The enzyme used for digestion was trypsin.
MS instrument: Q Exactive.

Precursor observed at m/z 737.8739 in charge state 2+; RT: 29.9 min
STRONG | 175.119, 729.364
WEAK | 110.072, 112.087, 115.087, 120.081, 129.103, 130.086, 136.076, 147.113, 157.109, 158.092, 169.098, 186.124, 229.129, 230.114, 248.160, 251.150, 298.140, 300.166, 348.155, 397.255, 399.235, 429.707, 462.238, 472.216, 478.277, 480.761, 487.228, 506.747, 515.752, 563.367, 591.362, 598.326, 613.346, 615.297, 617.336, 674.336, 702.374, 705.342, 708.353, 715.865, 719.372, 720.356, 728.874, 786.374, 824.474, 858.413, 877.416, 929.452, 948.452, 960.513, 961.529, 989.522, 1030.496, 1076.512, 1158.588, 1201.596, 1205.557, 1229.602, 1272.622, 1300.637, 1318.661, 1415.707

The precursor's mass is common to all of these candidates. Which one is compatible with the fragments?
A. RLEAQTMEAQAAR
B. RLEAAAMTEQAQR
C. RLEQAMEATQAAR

The peptide is RLEQAMEATQAAR (C). Matches (b and y ions) = 12 for A, 6 for B and 18 for C.

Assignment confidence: 99%
Fragment annotation: 729.36 b6, 175.12 y1, 858.41 b7, 728.87 prec-H2O^2, 1076.51 y10, 399.24 b3, 617.34 y6, 1318.66 y12, 230.11 internal-TQ, 1300.64 b12, 929.45 b8, 157.11 y1-H2O, 300.17 y3-NH3, 506.75 b9-H2O^2, 598.33 b5, 948.45 y9, 1205.56 y11, 1030.50 b9, 112.09 R-NH3 immonium, 615.30 b11^2, 515.75 b9^2, 229.13 y2-NH3, 1229.60 b11, 429.71 b7^2, 877.42 y8, 158.09 y1-NH3, 1201.60 a11